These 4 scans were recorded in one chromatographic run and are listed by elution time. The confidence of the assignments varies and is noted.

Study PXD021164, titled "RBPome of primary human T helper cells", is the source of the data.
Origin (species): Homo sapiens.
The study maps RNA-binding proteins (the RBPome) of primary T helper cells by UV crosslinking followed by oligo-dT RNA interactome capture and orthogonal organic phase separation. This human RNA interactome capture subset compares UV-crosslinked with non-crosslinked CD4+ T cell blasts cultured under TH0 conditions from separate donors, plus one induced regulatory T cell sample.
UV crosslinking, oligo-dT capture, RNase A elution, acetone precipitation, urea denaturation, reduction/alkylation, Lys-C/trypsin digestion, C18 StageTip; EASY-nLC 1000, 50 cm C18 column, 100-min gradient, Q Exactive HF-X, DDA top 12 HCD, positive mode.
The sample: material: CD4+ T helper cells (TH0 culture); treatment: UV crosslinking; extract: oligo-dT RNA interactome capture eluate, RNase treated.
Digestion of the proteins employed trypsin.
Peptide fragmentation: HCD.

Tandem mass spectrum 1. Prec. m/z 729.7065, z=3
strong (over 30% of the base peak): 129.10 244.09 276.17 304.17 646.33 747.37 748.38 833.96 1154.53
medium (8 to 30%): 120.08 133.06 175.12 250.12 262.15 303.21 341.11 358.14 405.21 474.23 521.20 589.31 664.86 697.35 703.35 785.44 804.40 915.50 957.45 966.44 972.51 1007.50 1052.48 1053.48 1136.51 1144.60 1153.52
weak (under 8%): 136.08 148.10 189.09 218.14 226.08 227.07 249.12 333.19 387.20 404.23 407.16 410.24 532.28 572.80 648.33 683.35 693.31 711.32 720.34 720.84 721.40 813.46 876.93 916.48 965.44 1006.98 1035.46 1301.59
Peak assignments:
* 136.08 = imm. Y
* 175.12 = y1
* 226.08 = b2-H2O
* 227.07 = b2-NH3
* 244.09 = b2
* 303.21 = y2
* 341.11 = b3-NH3
* 358.14 = b3
* 410.24 = int. PGAIA
* 521.20 = b4
* 572.80 = y9++
* 664.86 = y11++
* 721.40 = y12++
* 785.44 = y14++
* 813.46 = y7
* 833.96 = y15++
* 915.50 = y16++
* 972.51 = y17++
* 1144.60 = y9
Leading candidate: DQNYPGAIAIH[Carbamidomethyl]HPNVAEKR, less likely, 35%; else DQNYPGAIAIHH[Carbamidomethyl]PNVAEKR, less likely, 35%

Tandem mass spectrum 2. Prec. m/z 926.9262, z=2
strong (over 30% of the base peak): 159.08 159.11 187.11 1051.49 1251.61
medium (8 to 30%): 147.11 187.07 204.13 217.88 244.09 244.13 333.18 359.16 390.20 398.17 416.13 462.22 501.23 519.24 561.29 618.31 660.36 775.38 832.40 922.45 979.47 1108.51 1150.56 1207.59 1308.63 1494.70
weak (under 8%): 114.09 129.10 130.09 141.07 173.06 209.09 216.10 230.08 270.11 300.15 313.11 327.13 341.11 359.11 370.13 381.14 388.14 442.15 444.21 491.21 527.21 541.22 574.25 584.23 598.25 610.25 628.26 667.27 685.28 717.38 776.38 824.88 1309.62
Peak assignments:
* 129.10 = y1-H2O
* 130.09 = y1-NH3
* 147.11 = y1
* 159.08 = int. EG-CO
* 159.11 = a2
* 173.06 = int. GD
* 187.07 = int. EG
* 187.11 = b2
* 216.10 = int. GE[Carbamidomethyl]-CO
* 230.08 = int. GDG
* 244.09 = int. GE[Carbamidomethyl]
* 244.13 = b3
* 333.18 = y3
* 398.17 = b5-H2O
* 444.21 = y4-H2O
* 462.22 = y4
* 491.21 = int. VEFD
* 561.29 = y5
* 584.23 = b6-H2O
* 660.36 = y6
* 685.28 = b7-H2O
* 775.38 = y7
* 824.88 = y15-H2O++
* 922.45 = y8
* 1051.49 = y9
* 1150.56 = y10
* 1251.61 = y11
* 1494.70 = y13
Leading candidate: SVGDGE[Carbamidomethyl]TVEFDVVEGEK, less likely, 35%; else SVGDGETVEFDVVEGE[Carbamidomethyl]K, less likely, 25%; else SVGDGETVE[Carbamidomethyl]FDVVEGEK, less likely, 10%

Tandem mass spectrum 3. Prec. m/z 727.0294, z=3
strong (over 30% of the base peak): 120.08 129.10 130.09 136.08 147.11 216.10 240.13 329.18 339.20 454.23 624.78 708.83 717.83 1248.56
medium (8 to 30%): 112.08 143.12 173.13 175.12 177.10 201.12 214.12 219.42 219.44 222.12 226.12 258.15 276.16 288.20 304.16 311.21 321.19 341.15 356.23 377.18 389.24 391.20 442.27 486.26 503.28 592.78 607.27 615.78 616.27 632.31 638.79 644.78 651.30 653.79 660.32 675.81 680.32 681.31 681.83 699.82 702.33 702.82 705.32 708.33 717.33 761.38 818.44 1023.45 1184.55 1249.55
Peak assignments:
* 136.08 = imm. Y
* 175.12 = y1
* 216.10 = b2
* 288.20 = y2
* 329.18 = b3
* 339.20 = int. LPQ
* 341.15 = int. PQN[Deamidated]
* 377.18 = int. VNY
* 391.20 = int. NYL
* 442.27 = b4
* 454.23 = int. LPQN[Deamidated]
* 592.78 = y10-CH4SO++
* 615.78 = y10-H2O++
* 616.27 = y10-NH3++
* 624.78 = y10++
* 761.38 = y6
* 818.44 = b7
* 1023.45 = y8
* 1184.55 = y10-CH4SO
* 1248.56 = y10
Leading candidate: TNLIVNYLPQN[Deamidated]M[Oxidation]TQDELR, highly likely, 95%
PTMs: deamidation on N11 and oxidation on M12 | Elemental formula: C93H151N25O33S

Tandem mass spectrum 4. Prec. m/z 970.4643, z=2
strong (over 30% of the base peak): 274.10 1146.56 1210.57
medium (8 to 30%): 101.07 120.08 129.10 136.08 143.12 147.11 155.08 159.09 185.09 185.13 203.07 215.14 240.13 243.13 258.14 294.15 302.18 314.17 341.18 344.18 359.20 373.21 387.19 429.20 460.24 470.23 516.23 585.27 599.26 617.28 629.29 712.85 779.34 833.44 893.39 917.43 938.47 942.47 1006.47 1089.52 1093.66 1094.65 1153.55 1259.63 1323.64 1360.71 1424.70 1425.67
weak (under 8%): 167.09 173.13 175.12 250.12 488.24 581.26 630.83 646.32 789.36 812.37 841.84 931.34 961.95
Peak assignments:
* 101.07 = imm. Q
* 120.08 = imm. F
* 129.10 = y1-H2O
* 136.08 = imm. Y
* 147.11 = y1
* 185.13 = int. AL
* 203.07 = b2
* 215.14 = int. TL
* 243.13 = int. LE
* 274.10 = b3
* 294.15 = y2
* 314.17 = int. ALE
* 387.19 = b4
* 429.20 = int. DALE
* 488.24 = a5
* 516.23 = b5
* 585.27 = y4
* 599.26 = b6-H2O
* 617.28 = b6
* 712.85 = y11++
* 779.34 = y5
* 893.39 = y6
* 938.47 = p-CH4SO++
* 942.47 = y7-CH4SO
* 961.95 = p-NH3++
* 1006.47 = y7
* 1146.56 = y9-CH4SO
* 1153.55 = y8
* 1210.57 = y9
* 1323.64 = y10
* 1424.70 = y11
Leading candidate: SDALETLGFLNH[Carbamidomethyl]YQM[Oxidation]K, highly likely, 90%
PTMs: carbamidomethylation on H12 and oxidation on M15 | Elemental formula: C85H130N22O28S